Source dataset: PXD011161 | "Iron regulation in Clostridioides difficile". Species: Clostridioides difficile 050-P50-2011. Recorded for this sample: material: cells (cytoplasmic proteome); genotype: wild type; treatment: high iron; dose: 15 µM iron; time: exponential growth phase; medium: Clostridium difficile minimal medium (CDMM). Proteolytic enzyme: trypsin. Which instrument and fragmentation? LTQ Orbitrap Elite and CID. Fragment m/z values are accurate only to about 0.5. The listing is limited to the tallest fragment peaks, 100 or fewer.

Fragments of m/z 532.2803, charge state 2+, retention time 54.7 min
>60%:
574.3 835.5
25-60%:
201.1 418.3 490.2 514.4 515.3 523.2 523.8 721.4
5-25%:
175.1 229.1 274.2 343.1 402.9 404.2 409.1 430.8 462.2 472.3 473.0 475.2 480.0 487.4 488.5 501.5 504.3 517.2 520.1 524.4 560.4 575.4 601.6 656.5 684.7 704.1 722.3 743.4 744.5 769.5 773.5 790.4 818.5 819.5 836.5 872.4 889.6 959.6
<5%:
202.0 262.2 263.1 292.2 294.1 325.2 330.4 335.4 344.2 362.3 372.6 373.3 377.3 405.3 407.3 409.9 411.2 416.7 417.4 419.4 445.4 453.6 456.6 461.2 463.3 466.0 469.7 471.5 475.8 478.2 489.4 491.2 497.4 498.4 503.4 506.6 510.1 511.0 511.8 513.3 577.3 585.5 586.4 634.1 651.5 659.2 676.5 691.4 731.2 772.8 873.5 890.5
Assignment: DLNFSNVVR (high)
Formula: C46H74N14O15
Theoretical neutral mass: 1062.5458 Da
Precursor error: +0.2 ppm
Bond coverage: 7 of 8
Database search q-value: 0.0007
Precursor neutral mass: 1062.546 Da
Order not fixed by the main ion series: D1-L2
Peak annotations: {"175.1": "y1", "201.1": "a2", "229.1": "b2", "274.2": "y2", "325.2": "b3-H2O", "343.1": "b3", "373.3": "y3", "418.3": "y7^2+", "462.2": "a4", "487.4": "y4", "488.5": "y4 M+1", "490.2": "b4", "491.2": "b4 M+1", "523.2": "parent-H2O^2+", "574.3": "y5", "575.4": "y5 M+1", "577.3": "b5", "691.4": "b6", "721.4": "y6", "722.3": "y6 M+1", "790.4": "b7", "835.5": "y7", "836.5": "y7 M+1", "872.4": "b8-NH3", "873.5": "b8-NH3 M+1", "889.6": "b8", "890.5": "b8 M+1"}